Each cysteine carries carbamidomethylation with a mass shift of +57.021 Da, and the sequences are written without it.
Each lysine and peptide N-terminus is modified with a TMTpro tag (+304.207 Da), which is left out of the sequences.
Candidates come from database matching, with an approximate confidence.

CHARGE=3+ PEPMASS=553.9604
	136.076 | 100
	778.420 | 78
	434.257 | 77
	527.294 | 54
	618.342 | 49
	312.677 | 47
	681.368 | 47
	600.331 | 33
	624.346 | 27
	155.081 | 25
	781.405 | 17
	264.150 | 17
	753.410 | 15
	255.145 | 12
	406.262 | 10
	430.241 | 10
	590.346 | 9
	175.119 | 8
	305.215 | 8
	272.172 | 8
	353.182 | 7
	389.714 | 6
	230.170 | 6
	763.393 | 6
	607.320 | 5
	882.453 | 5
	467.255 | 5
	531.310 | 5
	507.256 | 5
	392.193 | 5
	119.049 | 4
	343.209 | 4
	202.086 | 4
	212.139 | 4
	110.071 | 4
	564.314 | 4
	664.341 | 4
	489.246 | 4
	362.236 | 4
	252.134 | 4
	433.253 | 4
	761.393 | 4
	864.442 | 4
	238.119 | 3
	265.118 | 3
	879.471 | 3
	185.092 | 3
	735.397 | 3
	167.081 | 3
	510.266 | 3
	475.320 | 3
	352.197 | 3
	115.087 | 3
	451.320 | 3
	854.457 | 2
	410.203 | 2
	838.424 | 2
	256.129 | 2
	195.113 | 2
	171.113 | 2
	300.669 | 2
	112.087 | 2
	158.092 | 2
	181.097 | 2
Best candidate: EPSYTPGPPSAPR 0.99
Mods: only the fixed ones | Chemical formula: C68[13C]7H115N17[15N]2O23 | Monoisotopic mass: 1658.8589 Da | Cleavages seen: 12 of 12 | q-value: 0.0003 | Taxon: Homo sapiens | Neutral mass: 1658.859 Da | Order taken from the database: none
Fragment annotation: 112.087: immonium R-17, 136.076: immonium Y, 155.081: int PG, 158.092: y(1)-17, 167.081: int PS-18, 175.119: y(1), 185.092: int PS, 195.113: int PP, 238.119: int TPG-18, 252.134: int PGP, 255.145: y(2)-17, 256.129: int TPG, 264.150: y(5)^2+, 265.118: int YT, 272.172: y(2), 305.215: cleaved tag, 312.677: y(6)^2+, 343.209: y(3), 353.182: int TPGP, 389.714: y(8)^2+, 406.262: a(1), 430.241: y(4), 434.257: b(1), 507.256: int PGPPSA, 510.266: y(5)-17, 527.294: y(5), 531.310: b(2), 590.346: a(3), 600.331: b(3)-18, 607.320: y(6)-17, 618.342: b(3), 624.346: y(6), 664.341: y(7)-17, 681.368: y(7), 753.410: a(4), 761.393: y(8)-17, 763.393: b(4)-18, 778.420: y(8), 781.405: b(4), 854.457: a(5), 864.442: b(5)-18, 879.471: y(9), 882.453: b(5)

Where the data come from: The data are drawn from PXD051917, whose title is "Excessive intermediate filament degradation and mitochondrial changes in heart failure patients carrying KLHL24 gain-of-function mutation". Species: Homo sapiens. The sample was digested using trypsin. These are HCD spectra acquired on Orbitrap Exploris 480.